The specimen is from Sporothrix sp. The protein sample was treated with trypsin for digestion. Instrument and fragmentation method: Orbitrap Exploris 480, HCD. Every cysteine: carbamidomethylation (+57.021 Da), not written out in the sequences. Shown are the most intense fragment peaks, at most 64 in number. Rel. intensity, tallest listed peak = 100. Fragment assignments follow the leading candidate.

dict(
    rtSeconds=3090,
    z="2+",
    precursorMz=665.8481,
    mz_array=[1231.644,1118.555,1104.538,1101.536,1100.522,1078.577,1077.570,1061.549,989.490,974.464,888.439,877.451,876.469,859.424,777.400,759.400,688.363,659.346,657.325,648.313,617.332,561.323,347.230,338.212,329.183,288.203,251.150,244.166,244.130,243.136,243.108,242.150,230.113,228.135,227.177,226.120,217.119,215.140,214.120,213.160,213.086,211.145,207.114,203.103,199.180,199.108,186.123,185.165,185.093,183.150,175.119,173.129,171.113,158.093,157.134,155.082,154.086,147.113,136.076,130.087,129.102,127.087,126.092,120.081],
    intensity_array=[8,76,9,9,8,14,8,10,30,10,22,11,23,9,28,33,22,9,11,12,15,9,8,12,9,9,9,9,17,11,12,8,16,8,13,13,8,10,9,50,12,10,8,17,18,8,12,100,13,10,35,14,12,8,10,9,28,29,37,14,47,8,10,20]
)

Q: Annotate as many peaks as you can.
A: 158.093 is y1-17, 175.119 is y1, 185.165 is a2, 213.160 is b2, 214.120 is int. AAA, 288.203 is y2, 617.332 is y5, 688.363 is y6, 759.400 is y7, 888.439 is y8, 989.490 is y9, 1100.522 is y10-18

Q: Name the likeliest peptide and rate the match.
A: VLETEAAAEELR
Reliability: very strong

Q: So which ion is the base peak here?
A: The signal at m/z 185.165 corresponds to a2, namely the first 2 residues (VL), charge 1+, minus CO.

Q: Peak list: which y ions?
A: y1, y2, y5, y6, y7, y8 and y9.

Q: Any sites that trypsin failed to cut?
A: The peptide contains none.